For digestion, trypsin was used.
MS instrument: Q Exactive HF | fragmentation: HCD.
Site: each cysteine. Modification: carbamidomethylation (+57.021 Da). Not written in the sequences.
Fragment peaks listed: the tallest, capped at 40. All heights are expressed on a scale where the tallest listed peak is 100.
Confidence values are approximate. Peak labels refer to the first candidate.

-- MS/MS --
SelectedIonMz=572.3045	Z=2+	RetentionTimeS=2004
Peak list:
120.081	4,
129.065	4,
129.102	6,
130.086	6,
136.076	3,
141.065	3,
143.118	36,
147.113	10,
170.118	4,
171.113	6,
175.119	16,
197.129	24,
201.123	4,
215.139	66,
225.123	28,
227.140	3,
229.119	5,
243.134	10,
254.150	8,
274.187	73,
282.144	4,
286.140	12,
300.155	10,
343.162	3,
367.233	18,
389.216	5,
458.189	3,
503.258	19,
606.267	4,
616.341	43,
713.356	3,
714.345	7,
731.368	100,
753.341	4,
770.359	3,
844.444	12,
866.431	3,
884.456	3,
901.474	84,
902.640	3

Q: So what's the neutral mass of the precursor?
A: Applying (m/z − 1.00728) × 2 yields 1142.594 Da.

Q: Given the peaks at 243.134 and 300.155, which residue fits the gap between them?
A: The separation is 57.021, consistent with glycine (G) at residue mass 57.021.

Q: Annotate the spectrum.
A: {"internal LG-28": 143.118, "internal LG": 171.113, "y1": 175.119, "internal ID-28": 201.123, "a2": 215.139, "b2-18": 225.123, "internal ID": 229.119, "b2": 243.134, "y2": 274.187, "b3-18": 282.144, "internal GID": 286.140, "b3": 300.155, "internal DLN": 343.162, "y3": 389.216, "internal DLND": 458.189, "y4": 503.258, "y5": 616.341, "y6-18": 713.356, "y6-17": 714.345, "y6": 731.368, "y7": 844.444, "y8": 901.474}

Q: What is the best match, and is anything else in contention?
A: ELGIDLNDVR
Match confidence: firm, 99%